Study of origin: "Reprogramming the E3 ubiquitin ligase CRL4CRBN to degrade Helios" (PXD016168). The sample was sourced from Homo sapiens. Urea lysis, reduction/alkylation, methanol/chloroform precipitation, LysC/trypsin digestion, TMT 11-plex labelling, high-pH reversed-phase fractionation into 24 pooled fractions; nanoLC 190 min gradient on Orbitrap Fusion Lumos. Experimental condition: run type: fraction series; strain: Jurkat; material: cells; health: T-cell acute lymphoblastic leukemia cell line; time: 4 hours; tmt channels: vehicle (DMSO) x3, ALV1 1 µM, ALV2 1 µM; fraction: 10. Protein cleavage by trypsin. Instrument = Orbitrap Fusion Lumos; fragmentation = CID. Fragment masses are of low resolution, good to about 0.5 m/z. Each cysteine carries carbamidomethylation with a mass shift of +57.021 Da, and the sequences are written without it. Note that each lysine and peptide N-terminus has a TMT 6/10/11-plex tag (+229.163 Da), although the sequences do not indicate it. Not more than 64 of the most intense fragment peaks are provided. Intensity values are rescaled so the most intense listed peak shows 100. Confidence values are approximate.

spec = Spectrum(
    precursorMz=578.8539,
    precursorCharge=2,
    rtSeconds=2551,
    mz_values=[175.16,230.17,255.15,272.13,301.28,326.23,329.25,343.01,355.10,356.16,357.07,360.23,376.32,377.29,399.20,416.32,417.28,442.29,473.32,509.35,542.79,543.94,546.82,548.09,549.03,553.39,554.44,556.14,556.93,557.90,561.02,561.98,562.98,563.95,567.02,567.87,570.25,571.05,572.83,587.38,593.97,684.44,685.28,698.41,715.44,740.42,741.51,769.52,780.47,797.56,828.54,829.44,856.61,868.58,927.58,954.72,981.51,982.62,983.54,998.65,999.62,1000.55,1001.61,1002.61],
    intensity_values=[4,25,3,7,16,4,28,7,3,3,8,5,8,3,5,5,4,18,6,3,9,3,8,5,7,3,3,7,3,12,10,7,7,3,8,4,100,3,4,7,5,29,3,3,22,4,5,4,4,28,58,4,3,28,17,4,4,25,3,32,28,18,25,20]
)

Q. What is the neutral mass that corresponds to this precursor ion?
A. (m/z − 1.00728) × 2 = 1155.693 Da.

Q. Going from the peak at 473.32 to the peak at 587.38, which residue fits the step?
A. A residue mass of 114.04, that of asparagine (N), matches the observed gap of 114.06.

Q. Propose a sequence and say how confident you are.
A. VIQNLANR
Probability: 99%

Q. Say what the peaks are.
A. 175.16 = y1; 272.13 = y2-NH3; 301.28 = a1; 329.25 = b1; 360.23 = y3; 442.29 = b2; 473.32 = y4; 553.39 = b3-NH3; 587.38 = y5; 684.44 = b4; 685.28 = b4 13C; 698.41 = y6-NH3; 715.44 = y6; 769.52 = a5; 780.47 = b5-NH3; 797.56 = b5; 828.54 = y7; 829.44 = y7 13C; 868.58 = b6; 982.62 = b7; 983.54 = b7 13C